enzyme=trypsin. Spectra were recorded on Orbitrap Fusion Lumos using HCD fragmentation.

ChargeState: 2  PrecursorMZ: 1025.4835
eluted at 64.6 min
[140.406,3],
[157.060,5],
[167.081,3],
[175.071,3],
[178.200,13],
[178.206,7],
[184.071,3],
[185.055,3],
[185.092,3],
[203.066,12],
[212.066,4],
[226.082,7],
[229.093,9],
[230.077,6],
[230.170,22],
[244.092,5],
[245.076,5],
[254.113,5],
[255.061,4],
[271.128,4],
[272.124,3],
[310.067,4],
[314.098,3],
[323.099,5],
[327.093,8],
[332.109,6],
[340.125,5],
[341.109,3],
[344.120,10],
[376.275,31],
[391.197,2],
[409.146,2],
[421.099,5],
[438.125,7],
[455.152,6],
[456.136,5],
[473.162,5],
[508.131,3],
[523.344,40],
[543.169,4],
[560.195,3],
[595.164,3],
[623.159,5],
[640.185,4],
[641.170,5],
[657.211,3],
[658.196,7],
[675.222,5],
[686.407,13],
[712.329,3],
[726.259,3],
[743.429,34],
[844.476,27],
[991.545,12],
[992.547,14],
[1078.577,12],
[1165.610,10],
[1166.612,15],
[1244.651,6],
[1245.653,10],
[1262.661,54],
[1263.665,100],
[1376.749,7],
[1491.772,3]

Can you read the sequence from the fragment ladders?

The precursor has m/z 1025.4835 and charge 2+, which gives a neutral mass of 2048.952 Da.

y ladder from the C-terminus, baseline water + proton = 19.018:
y1 376.275: +357.257 = K(+229.16)
y2 523.344: +147.069 = F
y3 686.407: +163.063 = Y
y4 743.429: +57.022 = G
y5 844.476: +101.047 = T
y6 991.545: +147.069 = F
y7 1078.577: +87.032 = S
y8 1165.610: +87.033 = S
y9 1262.661: +97.051 = P
From the last y ion up to MH+: 787.30 = an open gap

b ladder as read from the N-terminus, with a proton (1.007) as the base:
b2 203.066: +202.059 = a gap (could be A + M, or D + S, in either order)
b3 332.109: +129.043 = E
b5 560.195: +228.086 = a gap (could be M + P, or N + N, in either order)
b6 675.222: +115.027 = D

Across the two ladders, b 675.222 to the complement of y 1262.661: 113.08 = L/I

Sequence with mass gaps: <gap 202.059>E<gap 228.086>DLPSSFTGYFK[TMT6plex]. L = Leu or Ile.

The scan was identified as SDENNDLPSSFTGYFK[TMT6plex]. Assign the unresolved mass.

202.059: SD, 202.059 by calculation
228.086: NN, 228.086 by calculation
Whole peptide: calculated 2048.953 Da, measured 2048.952.

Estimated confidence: very strong
Explained peaks:
- internal PS-H2O, 167.081
- a2, 175.071
- b2-H2O, 185.055
- internal PS, 185.092
- b2, 203.066
- internal EN-H2O, 226.082
- internal NN, 229.093
- internal ND, 230.077
- whole tag, 230.170
- internal EN, 244.092
- internal DE, 245.076
- internal PSS-H2O, 254.113
- internal PSS, 272.124
- b3-H2O, 314.098
- b3, 332.109
- internal NND, 344.120
- y1, 376.275
- internal DENN, 473.162
- y2, 523.344
- b5-NH3, 543.169
- b5, 560.195
- b6-H2O, 657.211
- b6-NH3, 658.196
- b6, 675.222
- y3, 686.407
- y4, 743.429
- y5, 844.476
- y6, 991.545
- y6 isotope, 992.547
- y7, 1078.577
- y8, 1165.610
- y9-H2O, 1244.651
- y9, 1262.661